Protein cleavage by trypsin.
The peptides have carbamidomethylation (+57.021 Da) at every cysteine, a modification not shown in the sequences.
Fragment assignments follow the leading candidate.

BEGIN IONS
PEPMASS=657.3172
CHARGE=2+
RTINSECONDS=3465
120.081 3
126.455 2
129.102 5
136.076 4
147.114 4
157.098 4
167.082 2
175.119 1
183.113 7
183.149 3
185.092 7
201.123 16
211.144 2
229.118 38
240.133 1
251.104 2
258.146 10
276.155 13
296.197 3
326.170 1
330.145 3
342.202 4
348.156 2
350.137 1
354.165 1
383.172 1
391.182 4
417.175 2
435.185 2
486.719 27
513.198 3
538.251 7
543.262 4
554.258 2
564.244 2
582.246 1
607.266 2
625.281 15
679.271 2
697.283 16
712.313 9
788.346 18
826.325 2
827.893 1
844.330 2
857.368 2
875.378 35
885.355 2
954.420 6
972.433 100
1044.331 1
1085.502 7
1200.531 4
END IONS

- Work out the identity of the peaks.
  120.081	Imm-F
129.102	y1-H2O
136.076	Imm-Y
147.114	y1
157.098	internal PS-CO
167.082	internal PS-H2O
183.149	internal LP-CO
185.092	internal PS
201.123	a2
211.144	internal LP
229.118	b2
251.104	internal SY
258.146	y2-H2O
276.155	y2
326.170	internal DLP
330.145	internal PSY-H2O
342.202	b3
348.156	internal PSY
350.137	internal SFD
391.182	y3
435.185	internal PSYS
486.719	y8²⁺
513.198	internal YSFD
538.251	y4
543.262	y9²⁺
607.266	y5-H2O
625.281	y5
697.283	internal PSYSFD
788.346	y6
857.368	y7-H2O
875.378	y7
954.420	y8-H2O
972.433	y8

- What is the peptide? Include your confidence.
  1. LDLPSYSFDEK (prob. 0.99)

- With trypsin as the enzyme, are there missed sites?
  No missed sites.

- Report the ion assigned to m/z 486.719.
  m/z 486.719: y8²⁺, the last 8 residues (PSYSFDEK), charge 2+.

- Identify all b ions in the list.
  b2 and b3.

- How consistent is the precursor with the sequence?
  Theoretical m/z = 657.3166, thus error = +0.9 ppm.